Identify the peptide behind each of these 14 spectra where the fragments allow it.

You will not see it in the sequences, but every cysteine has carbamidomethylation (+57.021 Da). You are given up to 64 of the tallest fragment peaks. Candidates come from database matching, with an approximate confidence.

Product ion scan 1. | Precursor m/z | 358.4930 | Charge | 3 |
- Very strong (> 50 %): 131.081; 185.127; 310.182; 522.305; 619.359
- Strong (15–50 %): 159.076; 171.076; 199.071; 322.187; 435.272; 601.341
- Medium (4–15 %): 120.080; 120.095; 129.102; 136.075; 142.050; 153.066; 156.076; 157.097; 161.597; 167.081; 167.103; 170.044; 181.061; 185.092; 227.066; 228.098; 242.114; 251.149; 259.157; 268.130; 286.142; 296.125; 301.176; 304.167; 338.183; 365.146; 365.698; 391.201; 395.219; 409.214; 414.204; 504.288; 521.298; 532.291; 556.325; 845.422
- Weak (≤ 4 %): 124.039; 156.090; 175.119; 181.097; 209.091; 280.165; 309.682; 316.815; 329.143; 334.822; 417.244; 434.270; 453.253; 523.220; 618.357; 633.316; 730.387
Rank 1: SAS(ph)EPSLHR(+10)
Match probability: 0.98
Modifications: phosphorylation on S3 and a heavy SILAC label on R9; Molecular formula: C34[13C]6H67N10[15N]4O18P; Calculated monoisotopic mass: 1072.4578 Da; Intensity explained: 68%; Precursor neutral mass: 1072.457 Da
Labelled peaks: 131.08 [a2]; 157.10 [PS-CO internal]; 159.08 [b2]; 161.60 [y2^2]; 167.08 [PS-H2O internal]; 185.09 [PS internal]; 185.13 [y1]; 228.10 [b3-H3PO4]; 251.15 [LH internal]; 301.18 [y5-H2O^2]; 310.18 [y5^2]; 322.19 [y2]; 338.18 [SLH internal]; 365.70 [y6-H2O^2]; 409.21 [y7-H3PO4^2]; 435.27 [y3]; 504.29 [y4-H2O]; 522.31 [y4]; 601.34 [y5-H2O]; 619.36 [y5]; 730.39 [y6-H2O]

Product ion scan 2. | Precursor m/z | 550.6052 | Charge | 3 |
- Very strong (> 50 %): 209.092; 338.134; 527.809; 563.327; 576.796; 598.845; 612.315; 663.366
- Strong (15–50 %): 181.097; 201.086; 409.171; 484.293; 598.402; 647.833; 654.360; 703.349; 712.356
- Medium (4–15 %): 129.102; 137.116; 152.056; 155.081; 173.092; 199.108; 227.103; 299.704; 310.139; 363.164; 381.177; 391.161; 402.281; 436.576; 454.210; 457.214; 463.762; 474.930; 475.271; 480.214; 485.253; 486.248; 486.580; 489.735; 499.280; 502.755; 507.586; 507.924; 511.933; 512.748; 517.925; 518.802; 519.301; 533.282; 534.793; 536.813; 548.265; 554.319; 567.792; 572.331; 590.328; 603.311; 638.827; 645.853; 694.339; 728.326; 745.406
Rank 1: EPEAASSRGS(ph)PVRVK
Match probability: 0.75
Next best: EPEAASS(ph)RGSPVRVK - 0.25
These differ only in where the modification sits.
Precursor neutral mass: 1648.794 Da
Labelled peaks, taking the likeliest candidate: 129.10 [y1-H2O]; 173.09 [EA-CO internal]; 199.11 [a2]; 201.09 [EA internal]; 209.09 [b2-H2O]; 227.10 [b2]; 299.70 [y5^2]; 338.13 [b3-H2O]; 402.28 [y3]; 409.17 [b4-H2O]; 484.29 [y9-H3PO4^2]; 507.59 [y14^3]; 507.92 [y14^3 M+1]; 527.81 [y10-H3PO4^2]; 533.28 [y9^2]; 563.33 [y11-H3PO4^2]; 567.79 [y10-H2O^2]; 576.80 [y10^2]; 598.40 [y5]; 598.85 [y12-H3PO4^2]; 603.31 [y11-H2O^2]; 612.32 [y11^2]; 638.83 [y12-H2O^2]; 647.83 [y12^2]; 663.37 [y13-H3PO4^2]; 712.36 [y13^2]

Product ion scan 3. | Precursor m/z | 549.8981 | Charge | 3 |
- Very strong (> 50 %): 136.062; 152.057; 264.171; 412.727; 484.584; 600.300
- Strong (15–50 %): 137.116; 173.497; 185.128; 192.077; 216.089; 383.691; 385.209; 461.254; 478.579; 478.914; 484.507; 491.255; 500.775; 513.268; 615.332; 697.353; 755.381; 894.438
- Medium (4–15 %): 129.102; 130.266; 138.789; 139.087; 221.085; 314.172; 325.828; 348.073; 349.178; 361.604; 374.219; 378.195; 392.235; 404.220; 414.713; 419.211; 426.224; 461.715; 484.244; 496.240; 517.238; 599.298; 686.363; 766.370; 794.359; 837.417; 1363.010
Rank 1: R(+10)PQS(ph)PGAS(ph)PSQAER(+10)
Match probability: 0.99
Modifications: a heavy SILAC label on R1, phosphorylation on S4, phosphorylation on S8 and a heavy SILAC label on R14; Molecular formula: C47[13C]12H100N14[15N]8O28P2; Calculated monoisotopic mass: 1646.6718 Da; Intensity explained: 38%; Precursor neutral mass: 1646.672 Da
Labelled peaks: 185.13 [y1]; 264.17 [b2]; 314.17 [y2]; 349.18 [y6^2]; 374.22 [b3-H2O]; 383.69 [y7-H3PO4^2]; 385.21 [y3]; 419.21 [y8-H3PO4^2]; 461.25 [b4-H3PO4]; 496.24 [y4-NH3]; 513.27 [y4]; 517.24 [p-H3PO4^3]; 600.30 [y5]; 615.33 [b6-H3PO4]; 686.36 [b7-H3PO4]; 697.35 [y6]; 766.37 [y7-H3PO4]; 837.42 [y8-H3PO4]; 894.44 [y9-H3PO4]

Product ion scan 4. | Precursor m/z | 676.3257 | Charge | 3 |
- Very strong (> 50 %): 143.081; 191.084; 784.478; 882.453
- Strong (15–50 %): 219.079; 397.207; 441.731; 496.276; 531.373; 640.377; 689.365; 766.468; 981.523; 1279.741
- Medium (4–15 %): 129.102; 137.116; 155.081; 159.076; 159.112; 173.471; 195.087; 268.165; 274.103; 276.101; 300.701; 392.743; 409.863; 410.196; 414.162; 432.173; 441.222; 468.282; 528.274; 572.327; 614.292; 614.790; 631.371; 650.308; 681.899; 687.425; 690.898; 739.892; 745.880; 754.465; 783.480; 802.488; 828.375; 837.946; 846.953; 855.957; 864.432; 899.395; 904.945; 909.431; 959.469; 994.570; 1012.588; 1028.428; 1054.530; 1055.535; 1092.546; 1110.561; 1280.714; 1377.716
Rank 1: SMGTGDTPGLEVPSS(ph)PLR(+10)K(+8)
Match probability: 0.95
Modifications: phosphorylation on S15, a heavy SILAC label on R18 and a heavy SILAC label on K19; Molecular formula: C69[13C]12H138N17[15N]6O32PS; Calculated monoisotopic mass: 2025.9561 Da; Intensity explained: 62%; Precursor neutral mass: 2025.955 Da
Labelled peaks: 137.12 [y1-H2O]; 155.08 [PG internal]; 159.08 [GT internal]; 191.08 [a2]; 219.08 [b2]; 268.17 [PGL internal]; 274.10 [TGD internal]; 276.10 [b3]; 300.70 [y5-H3PO4^2]; 392.74 [y7-H3PO4^2]; 397.21 [PGLE internal]; 441.73 [y7^2]; 496.28 [PGLEV internal]; 531.37 [y4]; 640.38 [y12-H3PO4^2]; 687.43 [y6-H3PO4]; 689.37 [y12^2]; 690.90 [y13-H3PO4^2]; 739.89 [y13^2]; 784.48 [y7-H3PO4]; 855.96 [y17-H3PO4^2]; 882.45 [y7]; 899.40 [b10-H2O]; 904.95 [y17^2]; 981.52 [y8]; 1012.59 [y9-H3PO4]; 1028.43 [b11-H2O]; 1092.55 [y9-H2O]; 1110.56 [y9]; 1279.74 [y12-H3PO4]; 1377.72 [y12]

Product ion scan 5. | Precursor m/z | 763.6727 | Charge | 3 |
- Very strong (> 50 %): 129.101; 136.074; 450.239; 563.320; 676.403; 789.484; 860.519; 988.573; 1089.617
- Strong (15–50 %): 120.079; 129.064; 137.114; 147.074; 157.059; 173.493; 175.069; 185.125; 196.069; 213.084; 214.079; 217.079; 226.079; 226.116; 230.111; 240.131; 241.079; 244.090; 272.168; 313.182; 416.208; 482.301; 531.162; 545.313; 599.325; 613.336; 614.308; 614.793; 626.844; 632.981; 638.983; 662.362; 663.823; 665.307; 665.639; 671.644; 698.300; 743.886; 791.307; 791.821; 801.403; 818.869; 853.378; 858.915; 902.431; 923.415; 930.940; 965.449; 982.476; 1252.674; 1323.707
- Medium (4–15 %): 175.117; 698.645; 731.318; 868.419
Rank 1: SSS(ph)SGSDDYAYTQALLLHQR(+10)
Match probability: 0.35
Next best: SSSS(ph)GSDDYAYTQALLLHQR(+10) - 0.35; SS(ph)SSGSDDYAYTQALLLHQR(+10) - 0.20; S(ph)SSSGSDDYAYTQALLLHQR(+10) - 0.05
These differ only in where the modification sits.
Precursor neutral mass: 2287.996 Da
Labelled peaks, taking the likeliest candidate: 136.07 [imm Y]; 147.07 [a2]; 157.06 [b2-H2O]; 175.07 [b2]; 185.13 [y1]; 230.11 [TQ internal]; 244.09 [b3-H3PO4]; 313.18 [y2]; 450.24 [y3]; 545.31 [y9^2]; 563.32 [y4]; 626.84 [y10^2]; 662.36 [y11^2]; 676.40 [y5]; 743.89 [y12^2]; 789.48 [y6]; 801.40 [y13^2]; 858.92 [y14^2]; 860.52 [y7]; 902.43 [y15^2]; 930.94 [y16^2]; 965.45 [y17-H2O^2]; 988.57 [y8]; 1089.62 [y9]; 1252.67 [y10]; 1323.71 [y11]

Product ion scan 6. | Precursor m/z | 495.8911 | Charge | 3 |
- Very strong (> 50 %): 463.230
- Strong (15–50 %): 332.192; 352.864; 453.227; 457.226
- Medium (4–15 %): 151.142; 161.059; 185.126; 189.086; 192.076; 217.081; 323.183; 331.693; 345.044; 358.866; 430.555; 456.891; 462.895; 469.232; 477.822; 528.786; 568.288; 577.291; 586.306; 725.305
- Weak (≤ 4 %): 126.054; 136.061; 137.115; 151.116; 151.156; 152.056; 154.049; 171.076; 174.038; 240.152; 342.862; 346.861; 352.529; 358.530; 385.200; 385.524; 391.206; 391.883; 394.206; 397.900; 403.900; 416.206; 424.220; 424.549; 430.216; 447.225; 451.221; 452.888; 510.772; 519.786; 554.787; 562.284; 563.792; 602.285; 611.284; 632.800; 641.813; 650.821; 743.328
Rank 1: SEDAR(+10)SS(ph)PSQR(+10)R(+10)
Match probability: 0.90
Next best: SEDAR(+10)S(ph)SPSQR(+10)R(+10) - 0.10
These differ only in where the modification sits.
Modifications: a heavy SILAC label on R5, phosphorylation on S7, a heavy SILAC label on R11 and a heavy SILAC label on R12; Molecular formula: C34[13C]18H91N10[15N]12O25P; Calculated monoisotopic mass: 1484.6511 Da; Intensity explained: 45%; Precursor neutral mass: 1484.651 Da
Labelled peaks, taking the likeliest candidate: 185.13 [y1]; 189.09 [a2]; 217.08 [b2]; 240.15 [y3^2]; 323.18 [y5-H2O^2]; 332.19 [y5^2]; 385.52 [y9^3]; 463.23 [p-H3PO4^3]; 528.79 [y9-H3PO4^2]; 586.31 [y10-H3PO4^2]; 602.29 [b11-H3PO4^2]; 650.82 [y11-H3PO4^2]; 725.31 [b7-H3PO4]; 743.33 [p^2]

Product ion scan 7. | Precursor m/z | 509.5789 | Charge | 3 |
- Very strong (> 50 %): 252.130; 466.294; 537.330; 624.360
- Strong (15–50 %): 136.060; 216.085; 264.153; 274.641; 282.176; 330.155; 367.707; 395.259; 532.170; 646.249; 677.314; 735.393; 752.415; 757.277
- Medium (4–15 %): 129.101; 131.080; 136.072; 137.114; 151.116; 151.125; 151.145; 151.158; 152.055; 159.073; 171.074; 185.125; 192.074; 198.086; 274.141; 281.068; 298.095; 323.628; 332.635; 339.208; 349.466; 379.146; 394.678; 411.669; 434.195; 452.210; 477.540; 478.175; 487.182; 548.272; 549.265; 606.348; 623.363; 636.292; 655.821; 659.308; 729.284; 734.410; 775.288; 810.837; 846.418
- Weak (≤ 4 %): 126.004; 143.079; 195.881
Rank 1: ESR(+10)S(ph)PQQSAALPR(+10)
Match probability: 0.85
Next best: ES(ph)R(+10)SPQQSAALPR(+10) - 0.15
These differ only in where the modification sits.
Modifications: a heavy SILAC label on R3, phosphorylation on S4 and a heavy SILAC label on R13; Molecular formula: C46[13C]12H100N13[15N]8O24P; Calculated monoisotopic mass: 1525.7153 Da; Intensity explained: 50%; Precursor neutral mass: 1525.715 Da
Labelled peaks, taking the likeliest candidate: 131.08 [SA-CO internal]; 143.08 [AA internal]; 159.07 [SA internal]; 185.13 [y1]; 282.18 [y2]; 367.71 [y7-H2O^2]; 379.15 [b6-H2O^2]; 395.26 [y3]; 452.21 [b4-H3PO4]; 466.29 [y4]; 487.18 [b8-NH3^2]; 532.17 [b4-H2O]; 537.33 [y5]; 606.35 [y6-H2O]; 624.36 [y6]; 655.82 [y11^2]; 677.31 [b6-H3PO4]; 734.41 [y7-H2O]; 735.39 [y7-NH3]; 752.42 [y7]; 757.28 [b6-H2O]; 775.29 [b6]

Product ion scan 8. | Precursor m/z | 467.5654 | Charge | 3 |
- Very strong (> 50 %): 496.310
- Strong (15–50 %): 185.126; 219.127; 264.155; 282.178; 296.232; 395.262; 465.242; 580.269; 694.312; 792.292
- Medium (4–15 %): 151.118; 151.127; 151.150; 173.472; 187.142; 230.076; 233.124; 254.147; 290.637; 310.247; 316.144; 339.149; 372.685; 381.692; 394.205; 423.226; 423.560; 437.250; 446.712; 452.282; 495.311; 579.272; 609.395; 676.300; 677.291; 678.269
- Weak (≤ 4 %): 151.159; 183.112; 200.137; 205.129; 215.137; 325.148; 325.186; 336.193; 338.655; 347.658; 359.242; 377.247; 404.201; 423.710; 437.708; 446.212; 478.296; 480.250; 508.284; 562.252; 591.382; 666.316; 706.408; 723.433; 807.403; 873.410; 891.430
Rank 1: R(+10)SAS(ph)ADNLTLPR(+10)
Match probability: 0.98
Modifications: a heavy SILAC label on R1, phosphorylation on S4 and a heavy SILAC label on R12; Molecular formula: C41[13C]12H94N11[15N]8O22P; Calculated monoisotopic mass: 1399.6724 Da; Intensity explained: 63%; Precursor neutral mass: 1399.674 Da
Labelled peaks: 185.13 [y1]; 187.14 [LT-CO internal]; 215.14 [LT internal]; 230.08 [DN internal]; 233.12 [b5-H3PO4^2]; 254.15 [b2]; 282.18 [y2]; 290.64 [b6-H3PO4^2]; 325.19 [b3]; 347.66 [b7-H3PO4^2]; 377.25 [y3-H2O]; 394.21 [b4-H3PO4]; 395.26 [y3]; 404.20 [b8-H3PO4^2]; 465.24 [b5-H3PO4]; 478.30 [y4-H2O]; 496.31 [y4]; 580.27 [b6-H3PO4]; 591.38 [y5-H2O]; 609.40 [y5]; 694.31 [b7-H3PO4]; 706.41 [y6-NH3]; 723.43 [y6]; 792.29 [b7]; 807.40 [b8-H3PO4]

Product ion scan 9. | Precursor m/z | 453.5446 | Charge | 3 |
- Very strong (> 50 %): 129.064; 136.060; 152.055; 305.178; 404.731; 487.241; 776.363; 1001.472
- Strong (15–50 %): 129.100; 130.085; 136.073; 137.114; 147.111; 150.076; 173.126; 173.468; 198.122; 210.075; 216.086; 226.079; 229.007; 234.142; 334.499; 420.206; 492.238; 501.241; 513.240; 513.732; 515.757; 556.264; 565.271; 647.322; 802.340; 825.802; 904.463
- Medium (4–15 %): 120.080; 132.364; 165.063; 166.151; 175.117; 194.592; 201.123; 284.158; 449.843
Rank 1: LSSS(ph)KENLDASK
Match probability: 0.55
Next best: LSS(ph)SKENLDASK - 0.30; LS(ph)SSKENLDASK - 0.15
These differ only in where the modification sits.
Precursor neutral mass: 1357.612 Da
Labelled peaks, taking the likeliest candidate: 129.10 [y1-H2O]; 130.09 [y1-NH3]; 147.11 [y1]; 173.13 [a2]; 201.12 [b2]; 234.14 [y2]; 305.18 [y3]; 420.21 [y4]; 487.24 [y9-H3PO4^2]; 647.32 [y6]; 776.36 [y7]; 904.46 [y8]

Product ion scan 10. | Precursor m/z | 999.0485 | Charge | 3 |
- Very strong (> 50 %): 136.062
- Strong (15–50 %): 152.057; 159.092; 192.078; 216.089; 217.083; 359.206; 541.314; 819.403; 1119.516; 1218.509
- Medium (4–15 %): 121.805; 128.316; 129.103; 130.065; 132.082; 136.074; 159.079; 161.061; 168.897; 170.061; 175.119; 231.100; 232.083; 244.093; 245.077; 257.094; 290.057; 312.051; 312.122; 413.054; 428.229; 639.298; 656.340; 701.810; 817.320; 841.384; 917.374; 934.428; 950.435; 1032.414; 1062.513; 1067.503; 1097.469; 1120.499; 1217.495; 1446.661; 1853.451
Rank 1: no reliable match
Precursor neutral mass: 2994.124 Da

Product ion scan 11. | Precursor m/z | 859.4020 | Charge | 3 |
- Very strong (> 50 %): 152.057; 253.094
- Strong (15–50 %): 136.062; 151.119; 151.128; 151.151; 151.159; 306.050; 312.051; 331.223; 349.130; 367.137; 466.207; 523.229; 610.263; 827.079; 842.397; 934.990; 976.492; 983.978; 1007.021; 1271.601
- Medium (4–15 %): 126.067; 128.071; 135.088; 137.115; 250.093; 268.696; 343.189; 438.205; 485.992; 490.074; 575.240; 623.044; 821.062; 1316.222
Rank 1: unassigned
Precursor neutral mass: 2575.184 Da

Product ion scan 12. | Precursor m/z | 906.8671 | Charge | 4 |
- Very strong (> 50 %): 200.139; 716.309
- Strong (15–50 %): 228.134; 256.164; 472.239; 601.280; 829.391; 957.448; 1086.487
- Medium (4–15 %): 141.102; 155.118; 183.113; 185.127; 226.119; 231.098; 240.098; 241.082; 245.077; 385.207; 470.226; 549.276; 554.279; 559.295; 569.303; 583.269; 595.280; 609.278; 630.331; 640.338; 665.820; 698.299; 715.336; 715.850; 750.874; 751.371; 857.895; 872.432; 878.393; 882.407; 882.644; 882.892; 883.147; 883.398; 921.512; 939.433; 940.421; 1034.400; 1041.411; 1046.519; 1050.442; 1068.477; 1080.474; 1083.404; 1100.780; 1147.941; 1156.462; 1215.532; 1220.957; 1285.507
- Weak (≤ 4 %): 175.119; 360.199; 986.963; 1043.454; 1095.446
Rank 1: not identified
Precursor neutral mass: 3623.439 Da

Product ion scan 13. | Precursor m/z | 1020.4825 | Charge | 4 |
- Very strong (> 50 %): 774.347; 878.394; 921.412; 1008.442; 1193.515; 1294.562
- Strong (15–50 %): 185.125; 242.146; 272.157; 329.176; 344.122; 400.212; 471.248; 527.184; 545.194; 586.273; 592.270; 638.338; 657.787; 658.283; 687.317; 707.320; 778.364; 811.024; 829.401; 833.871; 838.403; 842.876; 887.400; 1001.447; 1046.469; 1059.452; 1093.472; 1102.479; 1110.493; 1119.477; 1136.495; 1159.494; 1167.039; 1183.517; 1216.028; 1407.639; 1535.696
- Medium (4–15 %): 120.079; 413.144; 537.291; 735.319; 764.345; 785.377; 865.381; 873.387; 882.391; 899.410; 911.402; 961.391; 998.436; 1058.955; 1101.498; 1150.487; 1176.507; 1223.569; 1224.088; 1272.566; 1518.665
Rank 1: IR(+10)STST(ph)PNVHMVSTTAPMDSNLIQLTGQSFSTDAAGSR(+10)
Match probability: 0.35
Next best: IR(+10)STS(ph)TPNVHMVSTTAPMDSNLIQLTGQSFSTDAAGSR(+10) - 0.30; IR(+10)S(ph)TSTPNVHMVSTTAPMDSNLIQLTGQSFSTDAAGSR(+10) - 0.25; IR(+10)ST(ph)STPNVHMVSTTAPMDSNLIQLTGQSFSTDAAGSR(+10) - 0.10
These differ only in where the modification sits.
Precursor neutral mass: 4077.901 Da
Labelled peaks, taking the likeliest candidate: 120.08 [imm F]; 185.13 [y1]; 242.15 [IQ internal]; 272.16 [y2]; 329.18 [y3]; 344.12 [PMD internal]; 400.21 [y4]; 471.25 [y5]; 537.29 [b5-H2O]; 545.19 [PMDSN internal]; 586.27 [y6]; 592.27 [b10^2]; 638.34 [b6-H3PO4]; 657.79 [b11^2]; 658.28 [PMDSNL internal]; 687.32 [y7]; 707.32 [b12^2]; 735.32 [b20^3]; 774.35 [y8]; 811.02 [b22^3]; 838.40 [b16-H3PO4^2]; 842.88 [b15-H2O^2]; 878.39 [b16-H2O^2]; 887.40 [b16^2]; 921.41 [y9]; 1001.45 [b18^2]; 1008.44 [y10]; 1046.47 [b9]; 1058.96 [b19^2]; 1059.45 [b19^2 M+1]; 1093.47 [b20-H2O^2]; 1102.48 [b20^2]; 1110.49 [b21-H3PO4^2]; 1119.48 [y11-NH3]; 1136.50 [y11]; 1150.49 [b21-H2O^2]; 1159.49 [b21^2]; 1167.04 [b22-H3PO4^2]; 1176.51 [y12-NH3]; 1183.52 [b10]; 1193.52 [y12]; 1216.03 [b22^2]; 1223.57 [b23-H3PO4^2]; 1224.09 [b23-H3PO4^2 M+1]; 1272.57 [b23^2]; 1294.56 [y13]; 1407.64 [y14]; 1518.67 [y15-NH3]; 1535.70 [y15]

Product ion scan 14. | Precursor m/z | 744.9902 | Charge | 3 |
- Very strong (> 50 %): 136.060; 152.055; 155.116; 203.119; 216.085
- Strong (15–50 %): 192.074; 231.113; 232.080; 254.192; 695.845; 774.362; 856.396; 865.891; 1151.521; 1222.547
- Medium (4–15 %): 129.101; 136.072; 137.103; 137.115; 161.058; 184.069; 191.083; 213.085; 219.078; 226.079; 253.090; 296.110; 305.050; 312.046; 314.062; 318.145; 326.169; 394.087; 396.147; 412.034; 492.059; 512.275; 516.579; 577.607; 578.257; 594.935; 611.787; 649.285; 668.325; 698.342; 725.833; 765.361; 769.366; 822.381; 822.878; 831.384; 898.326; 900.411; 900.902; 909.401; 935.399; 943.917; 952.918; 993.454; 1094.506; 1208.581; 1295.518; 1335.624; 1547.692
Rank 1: VMSSS(ph)NPDLAGTHSAADEEVK(+8)
Match probability: 0.75
Next best: VMSS(ph)SNPDLAGTHSAADEEVK(+8) - 0.20
These differ only in where the modification sits.
Precursor neutral mass: 2231.949 Da
Labelled peaks, taking the likeliest candidate: 137.12 [y1-H2O]; 191.08 [MS-CO internal]; 203.12 [a2]; 213.09 [PD internal]; 219.08 [MS internal]; 231.11 [b2]; 254.19 [y2]; 318.15 [b3]; 326.17 [PDL internal]; 512.28 [y4]; 611.79 [y12^2]; 668.33 [y13^2]; 698.34 [y6]; 725.83 [y14^2]; 765.36 [y15-H2O^2]; 769.37 [y7]; 774.36 [y15^2]; 822.38 [y16-H2O^2]; 822.88 [y16-NH3^2]; 831.38 [y16^2]; 856.40 [y8]; 865.89 [y17-H3PO4^2]; 909.40 [y18-H3PO4^2]; 952.92 [y19-H3PO4^2]; 993.45 [y9]; 1094.51 [y10]; 1151.52 [y11]; 1222.55 [y12]; 1335.62 [y13]; 1547.69 [y15]

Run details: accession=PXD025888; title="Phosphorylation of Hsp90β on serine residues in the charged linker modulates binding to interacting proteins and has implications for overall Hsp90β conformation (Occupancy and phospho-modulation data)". Sample origin: Homo sapiens. Measured on Orbitrap Fusion.